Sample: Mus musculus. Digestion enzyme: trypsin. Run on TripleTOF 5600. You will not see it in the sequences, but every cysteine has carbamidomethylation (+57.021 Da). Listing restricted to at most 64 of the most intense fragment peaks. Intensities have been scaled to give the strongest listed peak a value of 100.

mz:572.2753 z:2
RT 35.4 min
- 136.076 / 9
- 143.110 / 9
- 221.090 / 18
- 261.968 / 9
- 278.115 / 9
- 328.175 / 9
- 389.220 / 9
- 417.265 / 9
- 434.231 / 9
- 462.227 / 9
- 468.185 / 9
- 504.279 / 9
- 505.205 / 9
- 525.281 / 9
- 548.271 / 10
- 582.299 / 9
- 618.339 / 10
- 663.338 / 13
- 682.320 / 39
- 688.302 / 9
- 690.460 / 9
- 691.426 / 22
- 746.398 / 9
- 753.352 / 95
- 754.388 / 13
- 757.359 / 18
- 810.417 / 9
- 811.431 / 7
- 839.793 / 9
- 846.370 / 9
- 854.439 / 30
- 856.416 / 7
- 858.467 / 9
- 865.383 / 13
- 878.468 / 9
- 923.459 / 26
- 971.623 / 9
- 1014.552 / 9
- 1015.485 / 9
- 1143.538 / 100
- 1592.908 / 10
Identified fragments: 682.320 y6+, 753.352 y7+, 923.459 y9+, 221.090 b2+, 278.115 b3+, 462.227 b5+, 1143.538 prec+, 389.220 int(GIAF), 136.076 Y immonium
Rank 1: GYGIAFSSGER - 0.90
Mods: none
Elemental formula: C50H74N14O17
Monoisotopic mass: 1142.5356 Da
Precursor mass error: +0.4 ppm
Backbone bonds with an ion: 4 of 10
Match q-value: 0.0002
From protein: Cytochrome P450 2A4 (Cyp2a4, P15392)